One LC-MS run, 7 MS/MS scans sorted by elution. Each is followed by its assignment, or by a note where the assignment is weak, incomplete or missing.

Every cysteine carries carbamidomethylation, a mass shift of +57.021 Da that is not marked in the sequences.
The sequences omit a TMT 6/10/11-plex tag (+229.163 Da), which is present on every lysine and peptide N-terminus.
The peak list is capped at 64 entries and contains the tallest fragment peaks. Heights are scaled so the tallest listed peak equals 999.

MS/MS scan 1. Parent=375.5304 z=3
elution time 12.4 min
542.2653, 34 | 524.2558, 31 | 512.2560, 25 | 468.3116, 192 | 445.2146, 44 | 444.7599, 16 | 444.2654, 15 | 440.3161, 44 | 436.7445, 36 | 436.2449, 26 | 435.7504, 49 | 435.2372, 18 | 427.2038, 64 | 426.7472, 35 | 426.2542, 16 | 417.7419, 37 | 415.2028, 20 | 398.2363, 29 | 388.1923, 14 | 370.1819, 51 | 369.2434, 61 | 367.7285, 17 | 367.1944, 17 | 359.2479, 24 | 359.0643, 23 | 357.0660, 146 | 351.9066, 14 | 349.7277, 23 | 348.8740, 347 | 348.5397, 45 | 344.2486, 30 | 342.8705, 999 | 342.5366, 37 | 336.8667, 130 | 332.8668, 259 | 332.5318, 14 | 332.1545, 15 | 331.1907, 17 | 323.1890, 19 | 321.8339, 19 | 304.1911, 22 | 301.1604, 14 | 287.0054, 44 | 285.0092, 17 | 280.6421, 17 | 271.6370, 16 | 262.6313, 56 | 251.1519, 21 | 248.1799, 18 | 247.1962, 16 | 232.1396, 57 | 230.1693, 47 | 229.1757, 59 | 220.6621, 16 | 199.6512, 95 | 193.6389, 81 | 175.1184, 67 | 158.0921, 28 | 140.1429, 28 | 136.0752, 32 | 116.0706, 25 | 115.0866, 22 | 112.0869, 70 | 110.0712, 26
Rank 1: RVPGSS(ph)GR [moderate]; RVPGS(ph)SGR [very weak]
Observed mass: 1123.569 Da
Assignments under the best match:
112.0869 → imm(R-NH3)
158.0921 → y1-NH3
175.1184 → y1
193.6389 → b1 2+
230.1693 → cleaved tag
232.1396 → y2
271.6370 → y6-H3PO4 2+
301.1604 → y3-H3PO4
342.8705 → p-H3PO4 3+
388.1923 → y4-H3PO4
398.2363 → b6-H3PO4 2+
426.7472 → b7-H3PO4 2+
445.2146 → y5-H3PO4
468.3116 → b2-NH3
542.2653 → y6-H3PO4

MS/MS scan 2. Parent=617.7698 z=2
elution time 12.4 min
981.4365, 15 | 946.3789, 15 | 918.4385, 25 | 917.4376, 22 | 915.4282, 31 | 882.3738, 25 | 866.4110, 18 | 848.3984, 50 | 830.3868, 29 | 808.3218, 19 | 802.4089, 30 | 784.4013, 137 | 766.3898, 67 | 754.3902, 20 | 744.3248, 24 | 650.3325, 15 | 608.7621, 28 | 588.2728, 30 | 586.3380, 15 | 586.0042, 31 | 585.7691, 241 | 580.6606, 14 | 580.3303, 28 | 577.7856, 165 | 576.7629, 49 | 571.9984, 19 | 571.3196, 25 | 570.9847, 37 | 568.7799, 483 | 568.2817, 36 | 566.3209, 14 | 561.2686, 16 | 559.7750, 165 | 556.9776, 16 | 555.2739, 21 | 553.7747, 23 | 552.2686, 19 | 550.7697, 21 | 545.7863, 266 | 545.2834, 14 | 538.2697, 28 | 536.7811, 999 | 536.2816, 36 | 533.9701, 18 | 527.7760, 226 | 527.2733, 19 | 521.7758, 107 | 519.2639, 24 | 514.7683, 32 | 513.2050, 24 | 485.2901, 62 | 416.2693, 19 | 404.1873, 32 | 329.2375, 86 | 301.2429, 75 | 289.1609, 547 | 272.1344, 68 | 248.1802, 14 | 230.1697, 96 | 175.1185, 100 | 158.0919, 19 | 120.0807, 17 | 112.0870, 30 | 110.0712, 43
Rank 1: VSS(ph)M(ox)TDNR [weak]; VSSM(ox)T(ph)DNR [weak]
Protein match: Eukaryotic translation initiation factor 4 gamma 1a isoform X1 (eif4g1a, A0A8M3B020)
Location: 1239-1246
Observed mass: 1233.525 Da
Assignments under the best match:
112.0870 → imm(R-NH3)
158.0919 → y1-NH3
175.1185 → y1
230.1697 → cleaved tag
272.1344 → y2-NH3
289.1609 → y2
301.2429 → a1
329.2375 → b1
404.1873 → y3
416.2693 → b2
485.2901 → b3-H3PO4
555.2739 → a3
568.7799 → p-H3PO4 2+
585.7691 → p-CH4SO 2+
588.2728 → y5-CH4SO
608.7621 → p-H2O 2+
808.3218 → y7-H3PO4
848.3984 → b6-H3PO4
882.3738 → b6-CH4SO
946.3789 → b6

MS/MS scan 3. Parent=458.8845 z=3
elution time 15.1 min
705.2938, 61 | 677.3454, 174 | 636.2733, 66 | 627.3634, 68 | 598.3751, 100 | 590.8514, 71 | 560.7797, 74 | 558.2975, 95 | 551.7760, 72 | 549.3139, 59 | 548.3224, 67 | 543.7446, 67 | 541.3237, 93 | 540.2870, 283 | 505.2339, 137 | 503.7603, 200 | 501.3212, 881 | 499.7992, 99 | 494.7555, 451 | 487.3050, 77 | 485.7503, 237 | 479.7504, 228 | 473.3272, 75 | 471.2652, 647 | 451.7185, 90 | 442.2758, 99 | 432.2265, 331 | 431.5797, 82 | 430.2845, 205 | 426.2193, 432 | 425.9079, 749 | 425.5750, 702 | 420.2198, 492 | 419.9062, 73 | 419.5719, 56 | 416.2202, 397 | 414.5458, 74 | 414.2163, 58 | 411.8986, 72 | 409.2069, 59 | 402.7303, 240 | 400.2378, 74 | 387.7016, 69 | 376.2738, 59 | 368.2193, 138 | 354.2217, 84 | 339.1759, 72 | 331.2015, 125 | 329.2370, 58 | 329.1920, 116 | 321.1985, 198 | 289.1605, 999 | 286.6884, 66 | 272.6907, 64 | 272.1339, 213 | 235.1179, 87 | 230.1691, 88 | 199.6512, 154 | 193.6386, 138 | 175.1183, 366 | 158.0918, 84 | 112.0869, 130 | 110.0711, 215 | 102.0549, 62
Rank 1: RVSS(ph)MTDNR [strong]
Cleavages seen: 6 of 8
Protein match: Eukaryotic translation initiation factor 4 gamma 1a isoform X1 (eif4g1a, A0A8M3B020)
Location: 1238-1246
Observed mass: 1373.632 Da
Assignments:
112.0869 → imm(R-NH3)
158.0918 → y1-NH3
175.1183 → y1
193.6386 → b1 2+
230.1691 → cleaved tag
272.1339 → y2-NH3
286.6884 → b3 2+
289.1605 → y2
321.1985 → b4-H3PO4 2+
494.7555 → b7-H3PO4 2+
505.2339 → y4
543.7446 → b7 2+
551.7760 → b8-H3PO4 2+
636.2733 → y5
705.2938 → y6-H3PO4

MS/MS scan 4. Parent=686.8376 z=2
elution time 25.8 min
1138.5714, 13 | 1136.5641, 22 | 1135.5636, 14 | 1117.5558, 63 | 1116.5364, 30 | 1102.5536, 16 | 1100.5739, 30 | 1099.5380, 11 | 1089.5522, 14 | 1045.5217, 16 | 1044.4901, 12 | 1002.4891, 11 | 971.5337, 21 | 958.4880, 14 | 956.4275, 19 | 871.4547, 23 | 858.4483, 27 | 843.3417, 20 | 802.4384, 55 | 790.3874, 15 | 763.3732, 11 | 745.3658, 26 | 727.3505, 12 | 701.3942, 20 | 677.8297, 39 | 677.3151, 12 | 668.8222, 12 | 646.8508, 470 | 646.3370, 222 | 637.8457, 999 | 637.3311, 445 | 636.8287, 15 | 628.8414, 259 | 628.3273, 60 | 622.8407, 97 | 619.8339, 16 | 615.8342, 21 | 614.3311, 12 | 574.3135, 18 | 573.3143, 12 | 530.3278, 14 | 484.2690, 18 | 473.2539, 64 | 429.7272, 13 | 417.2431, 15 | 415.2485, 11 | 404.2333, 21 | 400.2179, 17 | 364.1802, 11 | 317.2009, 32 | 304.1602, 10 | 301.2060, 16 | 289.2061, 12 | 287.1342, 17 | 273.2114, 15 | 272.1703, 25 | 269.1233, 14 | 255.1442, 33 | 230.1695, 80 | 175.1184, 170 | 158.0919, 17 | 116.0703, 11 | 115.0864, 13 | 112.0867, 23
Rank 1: SSS(ph)TGNLLER [very strong]
Cleavages seen: 8 of 9
Observed mass: 1371.661 Da
Assignments:
112.0867 → imm(R-NH3)
158.0919 → y1-NH3
175.1184 → y1
230.1695 → cleaved tag
287.1342 → y2-NH3
289.2061 → a1
304.1602 → y2
317.2009 → b1
400.2179 → y3-NH3
404.2333 → b2
417.2431 → y3
473.2539 → b3-H3PO4
530.3278 → y4
637.8457 → p-H3PO4 2+
677.8297 → p-H2O 2+
701.3942 → y6
745.3658 → b6-H3PO4
802.4384 → y7
843.3417 → b6
858.4483 → b7-H3PO4
871.4547 → y8-H3PO4
956.4275 → b7
958.4880 → y9-H3PO4
971.5337 → b8-H3PO4
1100.5739 → b9-H3PO4

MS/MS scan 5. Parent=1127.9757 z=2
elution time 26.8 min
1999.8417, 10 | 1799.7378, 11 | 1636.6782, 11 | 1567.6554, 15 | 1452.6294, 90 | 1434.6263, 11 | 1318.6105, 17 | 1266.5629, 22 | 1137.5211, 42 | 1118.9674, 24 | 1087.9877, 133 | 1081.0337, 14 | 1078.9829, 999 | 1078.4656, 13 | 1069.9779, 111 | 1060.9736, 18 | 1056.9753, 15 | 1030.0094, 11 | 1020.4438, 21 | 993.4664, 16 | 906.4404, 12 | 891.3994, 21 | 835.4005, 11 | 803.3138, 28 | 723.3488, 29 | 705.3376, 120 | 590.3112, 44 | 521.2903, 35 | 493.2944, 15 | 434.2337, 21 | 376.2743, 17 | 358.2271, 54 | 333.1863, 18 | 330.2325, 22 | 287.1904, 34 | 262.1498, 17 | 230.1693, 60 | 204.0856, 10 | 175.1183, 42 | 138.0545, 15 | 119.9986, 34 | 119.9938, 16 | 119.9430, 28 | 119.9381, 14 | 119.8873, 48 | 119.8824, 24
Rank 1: GAYS(ph)DGEEGSSAQSWTASR [very strong]
Cleavages seen: 14 of 18
Protein match: Tight junction-associated protein 1 isoform X1 (tjap1, A0AC58H1N8)
Location: 940-958
Observed mass: 2253.937 Da
Assignments:
175.1183 → y1
230.1693 → cleaved tag
262.1498 → y2
287.1904 → b1
330.2325 → a2
333.1863 → y3
358.2271 → b2
434.2337 → y4
493.2944 → a3
521.2903 → b3
590.3112 → b4-H3PO4
705.3376 → b5-H3PO4
803.3138 → b5
835.4005 → y7
891.3994 → b7-H3PO4
906.4404 → y8
993.4664 → y9
1020.4438 → b8-H3PO4
1078.9829 → p-H3PO4 2+
1118.9674 → p-H2O 2+
1137.5211 → y11
1266.5629 → y12
1434.6263 → y14-H2O
1452.6294 → y14
1567.6554 → y15
1636.6782 → y16-H3PO4
1799.7378 → y17-H3PO4

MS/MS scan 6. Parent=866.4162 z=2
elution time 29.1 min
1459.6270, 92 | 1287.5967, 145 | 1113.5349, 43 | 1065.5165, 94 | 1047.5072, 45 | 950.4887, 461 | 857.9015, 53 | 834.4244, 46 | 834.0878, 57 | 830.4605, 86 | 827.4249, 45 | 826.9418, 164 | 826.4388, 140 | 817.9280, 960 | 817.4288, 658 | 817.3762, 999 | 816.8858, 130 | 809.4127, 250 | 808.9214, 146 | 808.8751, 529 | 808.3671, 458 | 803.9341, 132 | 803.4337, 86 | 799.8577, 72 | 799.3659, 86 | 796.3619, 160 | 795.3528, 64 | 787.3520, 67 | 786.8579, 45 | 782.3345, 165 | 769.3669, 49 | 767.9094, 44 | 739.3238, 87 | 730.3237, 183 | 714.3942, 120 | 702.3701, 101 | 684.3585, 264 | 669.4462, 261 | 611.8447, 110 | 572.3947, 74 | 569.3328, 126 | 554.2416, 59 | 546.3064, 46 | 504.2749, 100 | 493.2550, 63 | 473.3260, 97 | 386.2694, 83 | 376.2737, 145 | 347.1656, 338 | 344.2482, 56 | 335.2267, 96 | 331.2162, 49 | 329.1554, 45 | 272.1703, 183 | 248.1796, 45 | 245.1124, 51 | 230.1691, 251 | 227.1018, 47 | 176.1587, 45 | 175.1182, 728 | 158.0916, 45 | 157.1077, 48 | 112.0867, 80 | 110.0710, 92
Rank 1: RNS(ph)DGFIETVER [strong]
Cleavages seen: 5 of 11
Protein match: Nicotinamide phosphoribosyltransferase (nampt2, F1RDZ8)
Location: 423-434
Observed mass: 1730.818 Da
Assignments:
112.0867 → imm(R-NH3)
157.1077 → y1-H2O
158.0916 → y1-NH3
175.1182 → y1
230.1691 → cleaved tag
386.2694 → b1
504.2749 → y4
569.3328 → b3-H3PO4
684.3585 → b4-H3PO4
782.3345 → b4
817.4288 → p-H3PO4 2+
817.9280 → p-H3PO4 2+ iso1
857.9015 → p-NH3 2+
950.4887 → y8
1047.5072 → y9-H2O
1065.5165 → y9

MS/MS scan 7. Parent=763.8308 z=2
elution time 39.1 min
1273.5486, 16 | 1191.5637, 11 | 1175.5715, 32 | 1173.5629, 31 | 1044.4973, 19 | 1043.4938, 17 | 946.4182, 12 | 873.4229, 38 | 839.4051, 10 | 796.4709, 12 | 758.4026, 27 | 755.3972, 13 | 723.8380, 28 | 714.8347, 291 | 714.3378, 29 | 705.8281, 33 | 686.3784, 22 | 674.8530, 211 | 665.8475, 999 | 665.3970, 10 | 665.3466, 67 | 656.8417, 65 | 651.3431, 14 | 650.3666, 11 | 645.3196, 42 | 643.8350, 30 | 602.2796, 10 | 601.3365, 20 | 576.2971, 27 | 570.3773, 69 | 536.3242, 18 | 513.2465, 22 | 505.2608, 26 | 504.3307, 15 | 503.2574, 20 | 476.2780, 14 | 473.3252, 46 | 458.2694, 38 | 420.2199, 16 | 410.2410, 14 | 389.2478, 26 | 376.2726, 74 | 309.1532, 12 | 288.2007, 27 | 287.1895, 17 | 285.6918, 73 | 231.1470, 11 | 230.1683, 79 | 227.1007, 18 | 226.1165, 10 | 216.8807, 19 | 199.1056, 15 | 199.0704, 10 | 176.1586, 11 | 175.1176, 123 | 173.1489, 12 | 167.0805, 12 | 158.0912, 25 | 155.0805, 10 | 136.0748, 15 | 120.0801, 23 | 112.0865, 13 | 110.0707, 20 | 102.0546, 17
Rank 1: GSMAS(ph)LDS(ph)TLR [very strong]
Cleavages seen: 6 of 10
Protein match: Catenin delta-1 isoform X1 (ctnnd1, A0A8M9Q686)
Location: 333-343
Observed mass: 1525.647 Da
Assignments:
112.0865 → imm(R-NH3)
158.0912 → y1-NH3
175.1176 → y1
230.1683 → cleaved tag
287.1895 → b1
288.2007 → y2
389.2478 → y3
458.2694 → y4-H3PO4
505.2608 → b3
576.2971 → b4
645.3196 → b5-H3PO4
686.3784 → y6-H3PO4
714.8347 → p-H3PO4 2+
758.4026 → b6-H3PO4
873.4229 → b7-H3PO4

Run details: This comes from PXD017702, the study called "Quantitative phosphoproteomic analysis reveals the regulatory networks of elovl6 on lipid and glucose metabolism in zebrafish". Sample organism: Danio rerio. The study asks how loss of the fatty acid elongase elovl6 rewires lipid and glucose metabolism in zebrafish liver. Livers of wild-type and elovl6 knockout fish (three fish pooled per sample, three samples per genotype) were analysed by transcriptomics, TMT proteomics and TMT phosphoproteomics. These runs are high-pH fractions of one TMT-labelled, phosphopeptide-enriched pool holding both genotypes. Sample details: material: liver; extract: IMAC phosphopeptide enrichment; tmt mix: wild type and elovl6 knockout livers. Proteins were cut into peptides with trypsin. Run on Q Exactive Plus, fragmented with HCD.